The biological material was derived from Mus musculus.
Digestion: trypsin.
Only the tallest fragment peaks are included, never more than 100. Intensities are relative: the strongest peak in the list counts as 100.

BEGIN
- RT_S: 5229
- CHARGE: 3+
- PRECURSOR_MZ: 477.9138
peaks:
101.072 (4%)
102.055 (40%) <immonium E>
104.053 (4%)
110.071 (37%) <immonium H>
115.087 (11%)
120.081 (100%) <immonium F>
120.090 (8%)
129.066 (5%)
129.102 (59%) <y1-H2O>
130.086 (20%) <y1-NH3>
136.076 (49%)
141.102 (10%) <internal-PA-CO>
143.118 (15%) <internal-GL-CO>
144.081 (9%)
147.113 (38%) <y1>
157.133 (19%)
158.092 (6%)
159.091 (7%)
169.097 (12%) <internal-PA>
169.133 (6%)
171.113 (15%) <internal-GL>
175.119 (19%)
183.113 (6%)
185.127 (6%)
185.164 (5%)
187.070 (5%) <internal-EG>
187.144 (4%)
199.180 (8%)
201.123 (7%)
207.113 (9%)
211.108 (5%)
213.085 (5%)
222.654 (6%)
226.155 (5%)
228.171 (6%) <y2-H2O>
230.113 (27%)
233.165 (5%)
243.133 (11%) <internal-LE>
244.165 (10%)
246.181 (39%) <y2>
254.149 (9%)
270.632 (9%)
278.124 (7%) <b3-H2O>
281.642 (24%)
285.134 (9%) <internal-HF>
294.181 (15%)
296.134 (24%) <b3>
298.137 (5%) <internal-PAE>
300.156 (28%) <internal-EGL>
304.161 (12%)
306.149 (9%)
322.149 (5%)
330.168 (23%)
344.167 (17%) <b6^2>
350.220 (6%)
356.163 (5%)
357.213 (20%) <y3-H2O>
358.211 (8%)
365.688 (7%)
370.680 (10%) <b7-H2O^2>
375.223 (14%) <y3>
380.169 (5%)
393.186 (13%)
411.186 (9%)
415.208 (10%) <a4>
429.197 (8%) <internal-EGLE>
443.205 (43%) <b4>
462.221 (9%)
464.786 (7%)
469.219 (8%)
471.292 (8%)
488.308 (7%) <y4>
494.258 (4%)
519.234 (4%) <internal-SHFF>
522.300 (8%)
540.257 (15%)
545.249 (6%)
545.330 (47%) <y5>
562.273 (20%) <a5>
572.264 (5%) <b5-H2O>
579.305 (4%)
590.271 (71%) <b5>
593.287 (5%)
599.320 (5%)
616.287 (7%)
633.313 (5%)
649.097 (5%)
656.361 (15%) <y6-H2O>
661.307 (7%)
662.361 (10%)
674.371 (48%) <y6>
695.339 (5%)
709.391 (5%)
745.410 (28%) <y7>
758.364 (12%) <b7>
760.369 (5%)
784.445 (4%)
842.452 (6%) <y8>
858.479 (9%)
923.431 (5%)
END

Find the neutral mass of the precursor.
Take the m/z, subtract 1.00728, multiply what remains by 3, and you get 1430.720 Da.

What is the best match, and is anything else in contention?
  ASHFFPAEGLEVK (confident)

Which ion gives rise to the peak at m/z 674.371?
Ion y6 is the peak at m/z 674.371: the last 6 residues (EGLEVK), charge 1+.

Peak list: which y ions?
y1, y2, y3, y4, y5, y6, y7 and y8.